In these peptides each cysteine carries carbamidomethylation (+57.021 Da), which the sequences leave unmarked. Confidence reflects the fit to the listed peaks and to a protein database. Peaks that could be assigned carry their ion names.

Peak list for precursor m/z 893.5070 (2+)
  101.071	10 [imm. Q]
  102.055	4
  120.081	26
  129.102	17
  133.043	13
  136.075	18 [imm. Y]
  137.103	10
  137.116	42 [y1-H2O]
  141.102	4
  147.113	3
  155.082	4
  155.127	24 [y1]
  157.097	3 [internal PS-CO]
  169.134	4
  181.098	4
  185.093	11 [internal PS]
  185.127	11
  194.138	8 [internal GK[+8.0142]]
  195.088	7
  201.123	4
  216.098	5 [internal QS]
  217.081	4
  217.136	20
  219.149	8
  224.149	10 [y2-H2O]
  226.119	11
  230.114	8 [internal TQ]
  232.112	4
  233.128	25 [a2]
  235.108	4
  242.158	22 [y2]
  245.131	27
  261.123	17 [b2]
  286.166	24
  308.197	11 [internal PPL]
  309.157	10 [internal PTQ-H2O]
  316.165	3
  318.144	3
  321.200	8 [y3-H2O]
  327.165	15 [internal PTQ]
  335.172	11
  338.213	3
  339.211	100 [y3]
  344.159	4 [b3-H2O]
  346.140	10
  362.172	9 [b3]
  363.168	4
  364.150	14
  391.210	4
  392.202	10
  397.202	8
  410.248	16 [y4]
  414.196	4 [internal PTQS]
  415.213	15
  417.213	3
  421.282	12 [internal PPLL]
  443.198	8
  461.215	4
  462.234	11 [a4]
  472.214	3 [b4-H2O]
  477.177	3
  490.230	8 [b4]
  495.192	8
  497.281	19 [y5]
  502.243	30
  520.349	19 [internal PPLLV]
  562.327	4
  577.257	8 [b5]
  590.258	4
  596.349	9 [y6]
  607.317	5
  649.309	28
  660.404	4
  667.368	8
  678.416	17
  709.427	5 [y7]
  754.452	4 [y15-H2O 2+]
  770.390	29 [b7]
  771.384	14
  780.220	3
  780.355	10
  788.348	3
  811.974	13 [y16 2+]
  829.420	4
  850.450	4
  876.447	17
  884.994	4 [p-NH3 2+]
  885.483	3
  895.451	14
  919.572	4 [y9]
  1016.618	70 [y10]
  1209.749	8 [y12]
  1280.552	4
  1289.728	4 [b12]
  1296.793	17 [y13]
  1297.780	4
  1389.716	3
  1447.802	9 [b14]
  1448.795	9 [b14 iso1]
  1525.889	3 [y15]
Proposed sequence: YPTQSGK[+8.0142]PPLLVSAPSK[+8.0142], probability 99%
Modifications: a heavy SILAC label on K7 and a heavy SILAC label on K17; Chemical formula: C69[13C]12H132N16[15N]4O24; Calculated mass: 1785.0007 Da; Intensity explained: 56%; Cleavages seen: 14 of 16; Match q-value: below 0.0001; Taxon: Homo sapiens; Precursor neutral mass: 1784.999 Da; Stretches of unproven order: G6-K7, P9-L10

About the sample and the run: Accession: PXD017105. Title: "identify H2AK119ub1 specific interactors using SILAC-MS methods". This sample is of Homo sapiens origin. Sample details: strain: HEK293T; material: nuclear extract pull-down; extract: mononucleosome pull-down, in-gel digest; bait: H2AK119ub1 mononucleosome and unmodified H2A mononucleosome mixed. The sample was digested using trypsin. Fragmentation was carried out by HCD, with Q Exactive as the instrument.